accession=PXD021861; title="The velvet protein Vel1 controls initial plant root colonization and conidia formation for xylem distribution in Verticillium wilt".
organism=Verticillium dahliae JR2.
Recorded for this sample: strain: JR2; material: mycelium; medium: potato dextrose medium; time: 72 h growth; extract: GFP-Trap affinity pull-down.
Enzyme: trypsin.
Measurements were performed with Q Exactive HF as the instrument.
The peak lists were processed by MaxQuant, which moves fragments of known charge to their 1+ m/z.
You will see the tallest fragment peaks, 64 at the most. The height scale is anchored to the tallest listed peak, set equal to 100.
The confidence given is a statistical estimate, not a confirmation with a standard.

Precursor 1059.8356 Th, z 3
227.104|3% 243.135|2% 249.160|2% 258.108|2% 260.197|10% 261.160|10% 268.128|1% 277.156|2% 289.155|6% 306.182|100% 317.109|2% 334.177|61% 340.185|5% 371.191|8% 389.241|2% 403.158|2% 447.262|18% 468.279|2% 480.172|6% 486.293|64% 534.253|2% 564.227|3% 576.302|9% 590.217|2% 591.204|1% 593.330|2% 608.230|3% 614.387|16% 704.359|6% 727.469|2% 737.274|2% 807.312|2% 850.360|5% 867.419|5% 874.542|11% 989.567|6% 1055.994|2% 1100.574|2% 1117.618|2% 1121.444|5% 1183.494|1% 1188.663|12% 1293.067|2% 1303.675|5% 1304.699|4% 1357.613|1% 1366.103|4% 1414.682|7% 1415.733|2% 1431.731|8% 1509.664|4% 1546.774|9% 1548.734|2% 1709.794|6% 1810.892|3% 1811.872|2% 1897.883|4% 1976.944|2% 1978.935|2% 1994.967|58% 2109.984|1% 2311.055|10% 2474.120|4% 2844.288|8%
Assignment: [+57.0215]-LYIEQYSNDPSTYDQDAQDFLKPEIK
Probability correct: 75%
Fragment ions: internal PE 227.10, internal IE 243.14, internal YI-CO 249.16, internal EQ 258.11, y2 260.20, internal FL 261.16, internal YI 277.16, a2 306.18, internal SND 317.11, b2 334.18, internal PEI 340.19, internal IEQ 371.19, y3 389.24, b3 447.26, y4-H2O 468.28, internal YSND 480.17, y4 486.29, internal YIEQ 534.25, internal PSTYD 564.23, b4 576.30, y5 614.39, b5 704.36, y6 727.47, b6 867.42, y7 874.54, y8 989.57, y9 1117.62, y10 1188.66, y22-NH3++ 1293.07, y11 1303.68, y23-NH3++ 1357.61, y23++ 1366.10, y12 1431.73, y13 1546.77, y15 1810.89, y16 1897.88, y17-H2O 1976.94, y17 1994.97, y18 2109.98, y20 2311.06, y21 2474.12, y24 2844.29